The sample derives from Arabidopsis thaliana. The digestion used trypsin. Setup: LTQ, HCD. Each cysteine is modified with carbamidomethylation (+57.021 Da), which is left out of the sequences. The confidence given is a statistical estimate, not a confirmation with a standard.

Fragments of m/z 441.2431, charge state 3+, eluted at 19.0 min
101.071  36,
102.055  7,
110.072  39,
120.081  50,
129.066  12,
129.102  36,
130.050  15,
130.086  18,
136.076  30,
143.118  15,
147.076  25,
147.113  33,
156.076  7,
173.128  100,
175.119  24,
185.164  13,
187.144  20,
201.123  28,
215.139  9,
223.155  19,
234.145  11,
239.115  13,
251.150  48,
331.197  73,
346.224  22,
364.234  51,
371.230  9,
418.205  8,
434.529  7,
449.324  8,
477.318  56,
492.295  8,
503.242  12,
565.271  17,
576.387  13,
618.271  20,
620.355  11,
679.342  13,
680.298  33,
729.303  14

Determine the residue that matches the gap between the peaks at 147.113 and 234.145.
The interval measures 87.032 and matches serine (S), residue mass 87.032.

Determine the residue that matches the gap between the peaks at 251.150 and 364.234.
The difference is 113.084, which corresponds to leucine or isoleucine (L/I), residue mass 113.084.

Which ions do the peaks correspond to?
147.113 y1 +K
234.145 y2 +S
331.197 y3 +P
503.242 y5 +GD
618.271 y6 +D
251.150 b2 +HL
364.234 b3 +I
477.318 b4 +I
576.387 b5 +V
129.102 y1-H2O
130.086 y1-NH3
729.303 y7-NH3
346.224 b3-H2O
223.155 a2
449.324 a4
101.071 Imm-Q
110.072 Imm-H

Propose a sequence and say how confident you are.
HLIIVQDGDPSK
Confidence in the match: 99%
Runners-up: none close

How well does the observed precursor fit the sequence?
The m/z calculates to 441.2419, so the error is +2.8 ppm.

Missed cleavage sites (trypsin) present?
No.

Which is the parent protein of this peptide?
UDP-arabinopyranose mutase 2 (RGP2, Q9LFW1), residues 46 to 57 (not unique: other genes encoding it, 4).

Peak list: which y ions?
y1, y2, y3, y5 and y6.